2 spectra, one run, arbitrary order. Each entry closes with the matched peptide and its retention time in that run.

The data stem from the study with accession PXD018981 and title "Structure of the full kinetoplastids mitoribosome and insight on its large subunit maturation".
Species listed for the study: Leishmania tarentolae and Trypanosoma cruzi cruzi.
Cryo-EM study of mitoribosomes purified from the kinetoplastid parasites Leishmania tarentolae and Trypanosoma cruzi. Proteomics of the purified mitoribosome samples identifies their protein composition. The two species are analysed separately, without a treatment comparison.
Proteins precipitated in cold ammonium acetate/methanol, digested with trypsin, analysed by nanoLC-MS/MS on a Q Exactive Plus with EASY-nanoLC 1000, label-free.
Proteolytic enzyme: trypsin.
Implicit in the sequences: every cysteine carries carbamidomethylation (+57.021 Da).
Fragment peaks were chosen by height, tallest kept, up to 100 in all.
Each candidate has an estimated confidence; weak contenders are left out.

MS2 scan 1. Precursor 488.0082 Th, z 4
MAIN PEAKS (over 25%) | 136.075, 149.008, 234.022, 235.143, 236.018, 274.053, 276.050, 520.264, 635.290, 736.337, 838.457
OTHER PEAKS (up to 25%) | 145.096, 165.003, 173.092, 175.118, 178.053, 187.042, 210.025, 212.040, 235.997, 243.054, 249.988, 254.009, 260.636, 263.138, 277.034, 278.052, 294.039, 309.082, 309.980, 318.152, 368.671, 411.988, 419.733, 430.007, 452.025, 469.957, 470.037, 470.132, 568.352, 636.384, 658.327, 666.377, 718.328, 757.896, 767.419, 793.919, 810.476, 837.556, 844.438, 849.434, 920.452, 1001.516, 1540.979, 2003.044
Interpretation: VYTAPRPLMALTN[Deamidated]GKCR (prob. 99%)
Marked peaks: {"136.075": "imm. Y", "736.337": "y6", "635.290": "y5", "520.264": "y4", "235.143": "a2", "260.636": "y4++", "757.896": "y13++", "145.096": "internal TA-CO", "666.377": "internal PRPLMA", "368.671": "y6++", "263.138": "b2", "318.152": "y5++", "767.419": "b7-H2O", "173.092": "internal TA", "920.452": "y8", "175.118": "y1", "718.328": "y6-H2O"}
Eluted at 85.7 min

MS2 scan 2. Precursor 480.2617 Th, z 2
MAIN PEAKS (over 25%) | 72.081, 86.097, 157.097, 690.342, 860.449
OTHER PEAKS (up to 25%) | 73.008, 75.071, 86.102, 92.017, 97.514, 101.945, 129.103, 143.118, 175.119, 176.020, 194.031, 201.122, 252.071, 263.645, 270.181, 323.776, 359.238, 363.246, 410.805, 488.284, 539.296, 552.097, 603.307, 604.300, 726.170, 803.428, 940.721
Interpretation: VGLSDEALR (prob. 99%)
Marked peaks: {"72.081": "imm. V", "86.097": "imm. L/I", "690.342": "y6", "860.449": "y8", "157.097": "b2", "488.284": "y4", "603.307": "y5", "803.428": "y7", "359.238": "y3", "175.119": "y1", "129.103": "a2", "201.122": "internal LS", "270.181": "b3"}
Eluted at 70.1 min